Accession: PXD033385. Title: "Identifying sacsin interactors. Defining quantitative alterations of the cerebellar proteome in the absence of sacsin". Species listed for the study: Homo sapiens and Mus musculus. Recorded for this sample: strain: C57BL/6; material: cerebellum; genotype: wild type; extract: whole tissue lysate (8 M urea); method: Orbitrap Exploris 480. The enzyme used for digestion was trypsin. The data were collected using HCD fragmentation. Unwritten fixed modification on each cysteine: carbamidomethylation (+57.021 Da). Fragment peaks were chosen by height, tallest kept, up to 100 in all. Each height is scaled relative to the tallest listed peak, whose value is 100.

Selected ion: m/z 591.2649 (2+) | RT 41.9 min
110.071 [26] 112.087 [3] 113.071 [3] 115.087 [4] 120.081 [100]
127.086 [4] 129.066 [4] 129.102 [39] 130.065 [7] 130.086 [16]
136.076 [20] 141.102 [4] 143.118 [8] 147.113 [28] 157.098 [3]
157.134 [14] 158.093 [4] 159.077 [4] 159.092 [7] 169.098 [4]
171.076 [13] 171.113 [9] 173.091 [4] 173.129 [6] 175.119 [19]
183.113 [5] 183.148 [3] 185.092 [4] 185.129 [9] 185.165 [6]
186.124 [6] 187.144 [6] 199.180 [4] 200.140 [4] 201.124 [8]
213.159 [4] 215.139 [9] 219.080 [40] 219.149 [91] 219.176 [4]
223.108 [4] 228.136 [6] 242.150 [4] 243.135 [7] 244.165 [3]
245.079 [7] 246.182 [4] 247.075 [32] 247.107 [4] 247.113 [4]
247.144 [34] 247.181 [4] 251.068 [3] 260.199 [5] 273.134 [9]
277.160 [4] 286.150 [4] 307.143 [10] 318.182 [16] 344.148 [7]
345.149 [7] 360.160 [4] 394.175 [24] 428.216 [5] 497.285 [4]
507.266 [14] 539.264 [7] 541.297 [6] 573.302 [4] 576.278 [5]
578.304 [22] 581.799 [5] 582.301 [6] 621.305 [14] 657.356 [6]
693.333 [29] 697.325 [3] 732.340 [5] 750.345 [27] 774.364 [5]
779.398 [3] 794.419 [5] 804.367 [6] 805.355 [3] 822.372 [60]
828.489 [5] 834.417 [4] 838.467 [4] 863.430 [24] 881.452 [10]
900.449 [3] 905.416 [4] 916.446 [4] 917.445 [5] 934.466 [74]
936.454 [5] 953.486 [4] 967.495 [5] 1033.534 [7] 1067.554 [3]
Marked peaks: 175.12: y(1) +R, 507.27: y(4) +GFQ, 578.30: y(5) +A, 693.33: y(6) +D, 822.37: y(7) +E, 247.08: b(2) +DM, 360.16: b(3) +I, 158.09: y(1)-NH3, 286.15: y(2)-NH3, 804.37: y(7)-H2O, 805.36: y(7)-NH3, 917.45: y(8)-H2O, 219.08: a(2), 112.09: R-NH3 immonium, 120.08: F immonium
Possible identities:
1. DMIEDAGFQR [99%]
PTMs: none; Chemical formula: C49H76N14O18S; Calculated monoisotopic mass: 1180.5183 Da; Precursor mass error: -2.6 ppm; Intensity explained: 30%; Protein: 2-methoxy-6-polyprenyl-1,4-benzoquinol methylase, mitochondrial (Coq5, Q9CXI0); Taxon: Mus musculus; Precursor neutral mass: 1180.515 Da; Stretches of unproven order: D1-M2, G7-Q9
Likely also present: FVALENISCK (2+, m/z 590.81): 147.11: y(1), 247.14: b(2), 307.14: y(2), 318.18: b(3), 394.18: y(3), 621.31: y(5), 750.35: y(6), 863.43: y(7), 934.47: y(8), 1033.53: y(9)